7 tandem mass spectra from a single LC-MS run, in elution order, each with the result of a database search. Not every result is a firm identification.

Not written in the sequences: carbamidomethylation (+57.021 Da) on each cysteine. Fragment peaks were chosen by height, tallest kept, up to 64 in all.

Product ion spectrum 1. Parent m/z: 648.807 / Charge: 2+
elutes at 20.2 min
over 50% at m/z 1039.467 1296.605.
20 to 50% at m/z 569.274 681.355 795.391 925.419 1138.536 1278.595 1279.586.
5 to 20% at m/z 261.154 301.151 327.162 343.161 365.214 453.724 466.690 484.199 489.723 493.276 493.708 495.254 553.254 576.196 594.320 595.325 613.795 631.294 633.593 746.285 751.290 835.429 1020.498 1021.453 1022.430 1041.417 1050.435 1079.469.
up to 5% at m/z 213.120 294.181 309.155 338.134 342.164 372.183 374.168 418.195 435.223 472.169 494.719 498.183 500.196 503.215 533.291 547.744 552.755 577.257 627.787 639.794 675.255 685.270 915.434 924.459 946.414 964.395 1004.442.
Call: ASVNEN[Deamidated]STQAFK (prob. 35%); or ASVN[Deamidated]ENSTQAFK (prob. 15%)
Observed mass: 1295.599 Da
What each peak is for the first candidate: y2 = 294.181; internal SVN = 301.151; internal VNE = 343.161; y3 = 365.214; b4 = 372.183; b5-17 = 484.199; y4 = 493.276; y5 = 594.320; precursor-18^2+ = 639.794; y6 = 681.355; b7-18 = 685.270; y8 = 925.419; y9-18 = 1021.453; y9-17 = 1022.430; y9 = 1039.467; y10 = 1138.536; precursor = 1296.605

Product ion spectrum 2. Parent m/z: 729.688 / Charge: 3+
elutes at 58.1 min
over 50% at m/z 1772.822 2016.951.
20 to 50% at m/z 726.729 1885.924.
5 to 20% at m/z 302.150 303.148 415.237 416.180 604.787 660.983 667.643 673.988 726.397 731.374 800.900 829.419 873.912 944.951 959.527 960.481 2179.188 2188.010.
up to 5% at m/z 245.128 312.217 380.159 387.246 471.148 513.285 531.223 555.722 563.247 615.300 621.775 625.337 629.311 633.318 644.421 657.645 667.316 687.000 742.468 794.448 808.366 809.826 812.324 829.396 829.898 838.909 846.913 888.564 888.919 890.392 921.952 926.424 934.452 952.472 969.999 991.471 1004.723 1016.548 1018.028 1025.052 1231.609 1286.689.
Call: GIMLN[Deamidated]GGSVQHMSQLTQQEK (prob. 30%)
Observed mass: 2186.042 Da
What each peak is: b3 = 302.150; b4 = 415.237; b12-18^2+ = 604.787; y10^2+ = 615.300; y17^3+ = 629.311; y5 = 633.318; y14^2+ = 800.900; y15^2+ = 829.396; y15^2+ isotope = 829.898; y17-18^2+ = 934.452; y16 = 1772.822; y17 = 1885.924; y18 = 2016.951

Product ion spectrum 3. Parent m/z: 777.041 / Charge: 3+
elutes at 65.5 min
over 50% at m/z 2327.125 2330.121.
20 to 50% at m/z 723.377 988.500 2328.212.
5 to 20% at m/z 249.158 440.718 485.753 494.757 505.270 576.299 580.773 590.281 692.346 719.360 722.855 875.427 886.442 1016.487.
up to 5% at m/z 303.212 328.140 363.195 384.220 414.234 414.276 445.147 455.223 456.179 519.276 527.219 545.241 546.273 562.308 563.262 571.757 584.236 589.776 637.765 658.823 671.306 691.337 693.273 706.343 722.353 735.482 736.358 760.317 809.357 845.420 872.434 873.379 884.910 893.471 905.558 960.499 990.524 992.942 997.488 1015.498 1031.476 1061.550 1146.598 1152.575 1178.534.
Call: RIEYEPSIYYQ[Deamidated]YFASDKR (prob. 98%)
Mods: deamidation on Q11 | Theoretical neutral mass: 2328.1063 Da | Observed mass: 2328.101 Da
What each peak is: y2 = 303.212; b8-18^2+ = 485.753; b8^2+ = 494.757; y4 = 505.270; b4 = 562.308; y5 = 576.299; y9-18^2+ = 580.773; y9^2+ = 589.776; y10^2+ = 671.306; b5 = 691.337; y6-17 = 706.343; b11^2+ = 722.353; b11^2+ isotope = 722.855; y6 = 723.377; b7 = 875.427; y7 = 886.442; b8 = 988.500; y8-18 = 997.488; y8 = 1015.498; y9 = 1178.534

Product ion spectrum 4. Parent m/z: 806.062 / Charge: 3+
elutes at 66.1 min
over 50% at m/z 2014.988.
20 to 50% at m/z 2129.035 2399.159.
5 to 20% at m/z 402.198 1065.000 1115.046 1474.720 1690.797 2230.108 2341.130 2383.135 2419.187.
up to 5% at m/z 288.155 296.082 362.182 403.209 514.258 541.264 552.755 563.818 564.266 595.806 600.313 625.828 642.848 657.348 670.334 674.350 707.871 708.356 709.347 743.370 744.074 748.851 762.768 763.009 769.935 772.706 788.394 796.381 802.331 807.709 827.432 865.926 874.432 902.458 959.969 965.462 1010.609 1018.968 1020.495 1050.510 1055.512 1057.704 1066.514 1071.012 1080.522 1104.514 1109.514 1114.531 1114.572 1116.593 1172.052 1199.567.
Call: STVNPNLTN[Deamidated]EKITGFEAGYGFR (prob. 85%)
Mods: deamidation on N9 | Theoretical neutral mass: 2415.1707 Da | Observed mass: 2415.164 Da
What each peak is: b3 = 288.155; y3-17 = 362.182; b4 = 402.198; internal PNLTN[Deamidated] = 541.264; y10^2+ = 552.755; y6 = 670.334; b7-18 = 708.356; b7-17 = 709.347; y20^3+ = 743.370; b8 = 827.432; y16^2+ = 902.458; y19^2+ = 1065.000; y10 = 1104.514; y20^2+ = 1114.572; b11 = 1199.567; y13 = 1474.720; y15 = 1690.797; y18 = 2014.988; y19 = 2129.035

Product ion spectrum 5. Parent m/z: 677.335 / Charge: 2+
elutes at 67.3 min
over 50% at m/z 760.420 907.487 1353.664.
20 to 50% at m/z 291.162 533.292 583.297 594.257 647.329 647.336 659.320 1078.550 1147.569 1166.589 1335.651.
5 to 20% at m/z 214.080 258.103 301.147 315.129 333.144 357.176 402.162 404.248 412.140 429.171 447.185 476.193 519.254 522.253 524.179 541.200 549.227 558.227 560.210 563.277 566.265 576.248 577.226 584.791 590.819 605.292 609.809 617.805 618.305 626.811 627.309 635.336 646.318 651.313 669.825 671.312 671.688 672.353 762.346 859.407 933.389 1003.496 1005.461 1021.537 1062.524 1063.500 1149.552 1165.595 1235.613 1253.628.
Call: TSSGNFLNELSGK (prob. 99%)
Mods: none | Theoretical neutral mass: 1352.6572 Da | Observed mass: 1352.655 Da
What each peak is: y3 = 291.162; b4-18 = 315.129; b4 = 333.144; internal LNE = 357.176; y4 = 404.248; b5-18 = 429.171; b5 = 447.185; y5 = 533.292; b6-18 = 576.248; b6-17 = 577.226; y11^2+ = 583.297; b6 = 594.257; y12-18^2+ = 617.805; y12-17^2+ = 618.305; y12^2+ = 626.811; y12^2+ isotope = 627.309; y6 = 647.336; y7 = 760.420; y8 = 907.487; b9-17 = 933.389; y9 = 1021.537; b10 = 1063.500; y10 = 1078.550; y11-18 = 1147.569; y11 = 1165.595; y11 isotope = 1166.589; y12-17 = 1235.613; precursor = 1353.664

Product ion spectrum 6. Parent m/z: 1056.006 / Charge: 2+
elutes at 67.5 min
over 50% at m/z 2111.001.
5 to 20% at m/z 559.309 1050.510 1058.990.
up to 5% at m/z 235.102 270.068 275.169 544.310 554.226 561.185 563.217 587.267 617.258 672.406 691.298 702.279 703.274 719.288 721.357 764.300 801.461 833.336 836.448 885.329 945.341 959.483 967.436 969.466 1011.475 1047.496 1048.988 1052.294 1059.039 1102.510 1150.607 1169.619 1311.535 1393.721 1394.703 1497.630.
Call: LGDNN[Deamidated]GFGGEVSYQLGLNQK (prob. 55%); or LGDNNGFGGEVSYQ[Deamidated]LGLNQK (prob. 10%); or LGDN[Deamidated]NGFGGEVSYQLGLNQK (prob. 10%)
Observed mass: 2109.997 Da
What each peak is for the first candidate: y2 = 275.169; b6-18 = 554.226; y5 = 559.309; y6 = 672.406; a7 = 691.298; b7-17 = 702.279; b7 = 719.288; b9 = 833.336; b10-17 = 945.341; precursor-17^2+ = 1047.496; b13 = 1311.535

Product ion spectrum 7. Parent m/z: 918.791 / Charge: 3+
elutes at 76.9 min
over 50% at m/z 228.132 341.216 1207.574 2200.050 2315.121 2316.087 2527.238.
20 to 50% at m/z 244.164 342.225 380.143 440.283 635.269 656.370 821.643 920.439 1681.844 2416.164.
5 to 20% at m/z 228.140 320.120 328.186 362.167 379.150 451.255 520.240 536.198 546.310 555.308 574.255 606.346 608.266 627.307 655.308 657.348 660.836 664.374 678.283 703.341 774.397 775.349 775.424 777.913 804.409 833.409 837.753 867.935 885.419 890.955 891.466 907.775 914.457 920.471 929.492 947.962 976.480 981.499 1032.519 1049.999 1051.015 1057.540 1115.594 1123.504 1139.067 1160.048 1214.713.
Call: NILVDTFGDVPYTEALDIDGHPQPK (prob. 90%)
Mods: none | Theoretical neutral mass: 2753.3548 Da | Observed mass: 2753.351 Da
What each peak is: b2 = 228.132; y2 = 244.164; internal FGD = 320.120; internal LVD = 328.186; b3 = 341.216; internal PYT = 362.167; b4 = 440.283; b5 = 555.308; y5 = 606.346; b6 = 656.370; y8 = 891.466; y17^2+ = 947.962; y18^2+ = 976.480; y19^2+ = 1049.999; b10-17 = 1057.540; y22^2+ = 1207.574; y20 = 2200.050; y21 = 2315.121; y23 = 2527.238

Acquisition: The biological material was derived from Flavobacterium johnsoniae. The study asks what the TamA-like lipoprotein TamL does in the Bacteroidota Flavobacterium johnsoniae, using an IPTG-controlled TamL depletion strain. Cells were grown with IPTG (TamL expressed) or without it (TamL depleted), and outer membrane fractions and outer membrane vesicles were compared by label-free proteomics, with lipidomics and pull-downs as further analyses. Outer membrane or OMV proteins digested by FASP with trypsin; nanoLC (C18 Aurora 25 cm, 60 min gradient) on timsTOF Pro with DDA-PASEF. Recorded for this sample: medium: CYE medium. Proteins were cut into peptides with trypsin. Instrument = timsTOF Pro.